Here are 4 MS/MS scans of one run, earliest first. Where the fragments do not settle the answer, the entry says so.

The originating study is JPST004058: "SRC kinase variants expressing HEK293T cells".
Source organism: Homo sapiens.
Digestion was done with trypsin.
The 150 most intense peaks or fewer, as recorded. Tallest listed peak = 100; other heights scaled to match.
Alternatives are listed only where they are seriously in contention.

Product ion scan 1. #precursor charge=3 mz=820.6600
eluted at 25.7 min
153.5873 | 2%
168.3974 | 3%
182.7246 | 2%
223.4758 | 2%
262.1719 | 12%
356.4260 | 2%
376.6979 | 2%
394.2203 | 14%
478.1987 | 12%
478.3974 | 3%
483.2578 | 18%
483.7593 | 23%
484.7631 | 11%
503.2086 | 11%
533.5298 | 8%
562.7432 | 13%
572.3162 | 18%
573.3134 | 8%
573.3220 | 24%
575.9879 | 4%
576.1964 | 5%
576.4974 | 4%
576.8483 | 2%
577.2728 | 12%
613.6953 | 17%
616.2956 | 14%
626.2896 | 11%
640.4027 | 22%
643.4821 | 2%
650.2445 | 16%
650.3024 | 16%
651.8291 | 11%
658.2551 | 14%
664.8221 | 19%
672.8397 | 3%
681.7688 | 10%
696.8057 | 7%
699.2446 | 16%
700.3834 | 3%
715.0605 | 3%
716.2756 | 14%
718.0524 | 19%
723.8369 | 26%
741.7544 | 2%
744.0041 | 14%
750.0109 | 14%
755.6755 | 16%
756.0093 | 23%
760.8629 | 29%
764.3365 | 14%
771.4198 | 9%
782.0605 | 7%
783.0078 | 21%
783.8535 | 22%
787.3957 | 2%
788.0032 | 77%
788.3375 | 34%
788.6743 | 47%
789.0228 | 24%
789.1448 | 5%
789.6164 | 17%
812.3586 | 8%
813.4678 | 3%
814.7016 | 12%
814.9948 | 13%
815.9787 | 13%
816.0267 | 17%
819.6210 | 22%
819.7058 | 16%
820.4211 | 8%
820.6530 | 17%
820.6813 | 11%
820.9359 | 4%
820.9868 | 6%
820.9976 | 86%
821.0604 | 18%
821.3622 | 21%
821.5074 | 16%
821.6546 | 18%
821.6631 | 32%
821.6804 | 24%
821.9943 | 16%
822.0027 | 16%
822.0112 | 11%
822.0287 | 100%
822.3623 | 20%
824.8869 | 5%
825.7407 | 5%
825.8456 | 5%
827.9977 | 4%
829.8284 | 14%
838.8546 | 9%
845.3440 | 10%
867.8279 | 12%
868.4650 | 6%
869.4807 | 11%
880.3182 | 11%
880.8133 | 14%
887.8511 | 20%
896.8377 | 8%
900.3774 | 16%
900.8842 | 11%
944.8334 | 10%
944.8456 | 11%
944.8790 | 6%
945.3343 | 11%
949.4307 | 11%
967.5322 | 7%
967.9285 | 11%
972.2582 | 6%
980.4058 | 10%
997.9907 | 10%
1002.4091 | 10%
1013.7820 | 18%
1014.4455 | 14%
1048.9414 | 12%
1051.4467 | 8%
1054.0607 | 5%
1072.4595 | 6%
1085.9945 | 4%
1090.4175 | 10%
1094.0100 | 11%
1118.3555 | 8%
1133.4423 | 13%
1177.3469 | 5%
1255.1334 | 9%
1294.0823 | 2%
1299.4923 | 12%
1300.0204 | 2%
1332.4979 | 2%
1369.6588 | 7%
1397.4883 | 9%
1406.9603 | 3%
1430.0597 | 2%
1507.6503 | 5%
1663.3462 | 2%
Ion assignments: no assignments
Call: unknown

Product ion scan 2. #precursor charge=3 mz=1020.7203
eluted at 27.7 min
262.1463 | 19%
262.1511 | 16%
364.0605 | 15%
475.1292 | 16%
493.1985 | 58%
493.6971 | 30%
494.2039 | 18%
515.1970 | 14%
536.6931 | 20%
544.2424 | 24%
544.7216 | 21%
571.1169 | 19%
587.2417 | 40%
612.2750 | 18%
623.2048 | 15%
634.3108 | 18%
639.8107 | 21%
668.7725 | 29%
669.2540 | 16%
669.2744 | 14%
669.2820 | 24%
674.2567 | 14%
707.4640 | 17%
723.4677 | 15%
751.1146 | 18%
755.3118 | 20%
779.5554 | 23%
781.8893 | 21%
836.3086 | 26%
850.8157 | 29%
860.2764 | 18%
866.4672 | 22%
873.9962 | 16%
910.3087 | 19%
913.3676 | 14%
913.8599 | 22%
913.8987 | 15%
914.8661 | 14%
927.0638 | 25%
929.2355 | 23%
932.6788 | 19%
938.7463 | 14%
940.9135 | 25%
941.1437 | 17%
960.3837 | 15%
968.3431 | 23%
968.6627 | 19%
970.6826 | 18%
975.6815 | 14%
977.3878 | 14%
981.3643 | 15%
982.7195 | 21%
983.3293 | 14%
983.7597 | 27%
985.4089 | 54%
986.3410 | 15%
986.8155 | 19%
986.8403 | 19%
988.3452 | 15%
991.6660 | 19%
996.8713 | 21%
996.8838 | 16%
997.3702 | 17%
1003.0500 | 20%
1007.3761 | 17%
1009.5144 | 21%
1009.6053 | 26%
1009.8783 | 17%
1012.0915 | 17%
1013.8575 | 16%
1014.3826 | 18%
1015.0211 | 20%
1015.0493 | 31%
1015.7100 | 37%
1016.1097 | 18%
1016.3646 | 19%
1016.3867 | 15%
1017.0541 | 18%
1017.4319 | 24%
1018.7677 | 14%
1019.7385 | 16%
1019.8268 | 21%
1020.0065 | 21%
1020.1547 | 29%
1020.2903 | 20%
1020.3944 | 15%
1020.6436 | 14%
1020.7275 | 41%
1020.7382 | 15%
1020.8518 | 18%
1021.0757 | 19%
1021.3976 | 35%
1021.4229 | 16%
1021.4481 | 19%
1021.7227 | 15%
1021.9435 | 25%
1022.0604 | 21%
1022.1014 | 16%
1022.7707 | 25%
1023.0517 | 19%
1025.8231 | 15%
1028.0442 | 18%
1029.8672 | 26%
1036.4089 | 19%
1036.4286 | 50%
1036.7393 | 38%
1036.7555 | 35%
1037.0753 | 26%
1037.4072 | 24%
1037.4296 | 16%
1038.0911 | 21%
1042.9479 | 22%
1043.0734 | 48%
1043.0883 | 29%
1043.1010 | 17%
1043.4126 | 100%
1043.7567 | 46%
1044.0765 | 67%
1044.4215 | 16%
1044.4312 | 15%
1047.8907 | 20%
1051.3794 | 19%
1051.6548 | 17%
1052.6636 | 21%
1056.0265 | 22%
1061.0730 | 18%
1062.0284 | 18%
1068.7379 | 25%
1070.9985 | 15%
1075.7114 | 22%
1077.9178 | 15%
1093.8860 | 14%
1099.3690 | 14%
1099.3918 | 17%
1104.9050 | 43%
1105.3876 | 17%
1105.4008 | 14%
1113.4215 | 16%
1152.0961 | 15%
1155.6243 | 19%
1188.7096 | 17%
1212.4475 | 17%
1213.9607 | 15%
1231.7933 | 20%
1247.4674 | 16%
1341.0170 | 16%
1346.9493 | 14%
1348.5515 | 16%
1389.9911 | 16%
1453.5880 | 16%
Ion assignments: no assignments
Call: no confident match

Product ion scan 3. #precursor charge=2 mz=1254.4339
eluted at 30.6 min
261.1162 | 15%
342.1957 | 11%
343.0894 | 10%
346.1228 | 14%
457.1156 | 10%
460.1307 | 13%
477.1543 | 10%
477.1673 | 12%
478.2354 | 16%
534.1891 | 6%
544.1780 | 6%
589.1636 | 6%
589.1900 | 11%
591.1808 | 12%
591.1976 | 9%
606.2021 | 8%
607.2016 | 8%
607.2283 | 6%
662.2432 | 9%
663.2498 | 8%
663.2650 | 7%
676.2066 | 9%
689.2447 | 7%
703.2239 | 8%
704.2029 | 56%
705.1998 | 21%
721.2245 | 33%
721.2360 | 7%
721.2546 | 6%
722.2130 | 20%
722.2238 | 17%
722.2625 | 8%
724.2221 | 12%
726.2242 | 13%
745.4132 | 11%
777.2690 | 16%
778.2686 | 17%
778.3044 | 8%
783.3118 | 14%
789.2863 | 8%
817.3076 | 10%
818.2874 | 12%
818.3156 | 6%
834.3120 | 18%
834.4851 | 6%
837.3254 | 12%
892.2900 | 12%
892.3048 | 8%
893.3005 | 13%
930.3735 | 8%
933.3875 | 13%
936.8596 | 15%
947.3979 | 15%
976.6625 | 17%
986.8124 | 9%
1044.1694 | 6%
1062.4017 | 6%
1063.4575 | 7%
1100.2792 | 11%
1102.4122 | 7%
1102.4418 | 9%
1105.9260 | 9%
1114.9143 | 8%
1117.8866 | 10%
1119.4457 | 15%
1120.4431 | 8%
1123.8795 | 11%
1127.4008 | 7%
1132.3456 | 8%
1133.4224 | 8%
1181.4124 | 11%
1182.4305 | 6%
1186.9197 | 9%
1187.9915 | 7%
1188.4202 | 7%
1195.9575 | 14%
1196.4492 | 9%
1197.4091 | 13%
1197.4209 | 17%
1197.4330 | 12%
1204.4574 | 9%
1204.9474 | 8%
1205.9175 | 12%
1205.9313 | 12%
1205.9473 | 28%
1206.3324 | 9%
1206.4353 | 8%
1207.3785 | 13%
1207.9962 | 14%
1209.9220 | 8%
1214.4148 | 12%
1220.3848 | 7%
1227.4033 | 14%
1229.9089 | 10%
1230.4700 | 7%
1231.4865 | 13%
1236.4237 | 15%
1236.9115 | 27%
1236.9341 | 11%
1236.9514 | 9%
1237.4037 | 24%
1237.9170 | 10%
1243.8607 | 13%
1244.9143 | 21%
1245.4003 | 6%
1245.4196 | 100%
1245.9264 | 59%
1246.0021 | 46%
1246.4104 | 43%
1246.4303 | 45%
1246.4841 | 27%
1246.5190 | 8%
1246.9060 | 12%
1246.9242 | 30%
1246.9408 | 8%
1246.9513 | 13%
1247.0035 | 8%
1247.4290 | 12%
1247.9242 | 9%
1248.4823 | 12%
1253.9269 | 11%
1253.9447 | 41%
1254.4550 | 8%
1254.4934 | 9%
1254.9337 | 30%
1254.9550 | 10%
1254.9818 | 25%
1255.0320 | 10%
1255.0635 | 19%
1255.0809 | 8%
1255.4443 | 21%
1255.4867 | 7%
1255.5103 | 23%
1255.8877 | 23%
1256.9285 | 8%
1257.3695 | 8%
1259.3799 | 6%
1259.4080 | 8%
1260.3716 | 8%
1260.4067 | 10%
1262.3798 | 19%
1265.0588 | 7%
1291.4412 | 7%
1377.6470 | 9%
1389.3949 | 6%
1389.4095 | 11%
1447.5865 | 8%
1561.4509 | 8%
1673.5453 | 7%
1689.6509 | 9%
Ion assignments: 477.1673 is b4 | 534.1891 is b5 | 589.1636 is y5-H2O | 591.1976 is b6 | 662.2432 is b7 | 704.2029 is y6-H2O | 705.1998 is y6-H2O isotope | 722.2130 is y6 | 777.2690 is b8 | 892.3048 is b9 | 930.3735 is y8-H2O | 1102.4122 is y10-H2O | 1245.4196 is precursor-H2O 2+ | 1245.9264 is precursor-H2O 2+ isotope | 1246.4303 is precursor-H2O 2+ 2nd isotope | 1259.3799 is b12 | 1673.5453 is b16
Call: MESEGGADDS[Phospho]AEEGDLLDDDDNE
Reliability: very likely, 85%
Runners-up: n/a
Peptide ends: one end was not made by the enzyme

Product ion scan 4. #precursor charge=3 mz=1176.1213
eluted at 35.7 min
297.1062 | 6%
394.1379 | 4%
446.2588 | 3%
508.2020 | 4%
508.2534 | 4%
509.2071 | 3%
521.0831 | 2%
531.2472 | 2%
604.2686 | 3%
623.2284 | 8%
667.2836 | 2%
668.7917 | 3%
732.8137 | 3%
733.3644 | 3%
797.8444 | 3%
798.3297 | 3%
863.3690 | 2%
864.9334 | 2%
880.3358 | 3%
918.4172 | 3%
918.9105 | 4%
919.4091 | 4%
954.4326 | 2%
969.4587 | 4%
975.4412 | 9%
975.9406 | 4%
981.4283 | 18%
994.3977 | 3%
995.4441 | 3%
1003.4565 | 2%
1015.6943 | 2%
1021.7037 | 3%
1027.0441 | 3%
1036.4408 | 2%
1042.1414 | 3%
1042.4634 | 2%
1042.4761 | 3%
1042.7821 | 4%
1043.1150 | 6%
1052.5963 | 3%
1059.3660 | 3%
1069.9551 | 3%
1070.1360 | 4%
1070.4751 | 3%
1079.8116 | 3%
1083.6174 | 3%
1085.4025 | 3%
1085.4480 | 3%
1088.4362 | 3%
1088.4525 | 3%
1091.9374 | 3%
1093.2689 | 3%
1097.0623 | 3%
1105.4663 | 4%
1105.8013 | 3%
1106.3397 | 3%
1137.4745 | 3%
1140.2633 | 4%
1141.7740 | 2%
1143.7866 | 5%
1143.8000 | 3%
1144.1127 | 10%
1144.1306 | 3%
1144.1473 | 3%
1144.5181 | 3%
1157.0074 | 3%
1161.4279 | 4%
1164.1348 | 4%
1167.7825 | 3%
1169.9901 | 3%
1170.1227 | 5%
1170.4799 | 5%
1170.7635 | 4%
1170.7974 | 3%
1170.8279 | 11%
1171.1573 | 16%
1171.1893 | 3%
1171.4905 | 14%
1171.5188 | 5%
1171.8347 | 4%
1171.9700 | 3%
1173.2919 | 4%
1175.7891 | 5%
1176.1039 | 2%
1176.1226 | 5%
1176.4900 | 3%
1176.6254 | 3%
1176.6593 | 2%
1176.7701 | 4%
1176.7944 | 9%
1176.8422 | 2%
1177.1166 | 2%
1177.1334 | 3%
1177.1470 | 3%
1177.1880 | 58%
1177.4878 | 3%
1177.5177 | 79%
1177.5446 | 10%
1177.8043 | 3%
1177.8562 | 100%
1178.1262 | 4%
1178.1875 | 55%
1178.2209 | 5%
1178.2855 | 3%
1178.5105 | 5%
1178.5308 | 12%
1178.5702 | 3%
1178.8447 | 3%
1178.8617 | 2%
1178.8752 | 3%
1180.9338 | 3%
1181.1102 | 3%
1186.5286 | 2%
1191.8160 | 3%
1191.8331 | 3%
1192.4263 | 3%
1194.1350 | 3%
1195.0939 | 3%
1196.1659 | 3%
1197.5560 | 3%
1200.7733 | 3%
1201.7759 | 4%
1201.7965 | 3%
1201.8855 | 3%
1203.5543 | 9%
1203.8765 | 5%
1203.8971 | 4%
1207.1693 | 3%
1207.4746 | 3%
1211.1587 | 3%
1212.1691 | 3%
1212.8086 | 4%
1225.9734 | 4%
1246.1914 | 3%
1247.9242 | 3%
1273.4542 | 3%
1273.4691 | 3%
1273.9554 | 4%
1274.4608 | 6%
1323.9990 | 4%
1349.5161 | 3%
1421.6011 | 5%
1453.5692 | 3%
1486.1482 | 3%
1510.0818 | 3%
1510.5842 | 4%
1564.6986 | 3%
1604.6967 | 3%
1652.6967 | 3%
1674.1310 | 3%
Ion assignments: 297.1062 is y2 | 508.2020 is y4 | 604.2686 is b12 2+ | 623.2284 is y5 | 732.8137 is b14 2+ | 880.3358 is y7 | 918.4172 is b17 2+ | 981.4283 is b10 | 1003.4565 is b19 2+ | 1170.1227 is precursor-H2O 3+ | 1176.1226 is precursor 3+ | 1323.9990 is b24 2+ | 1510.0818 is b27 2+ | 1510.5842 is b27 2+ isotope
Call: GSAPHSESDLPEQEEEILGS[Phospho]DDDEQEDPNDY
Reliability: very likely, 85%
Runners-up: n/a
Peptide ends: one end was not made by the enzyme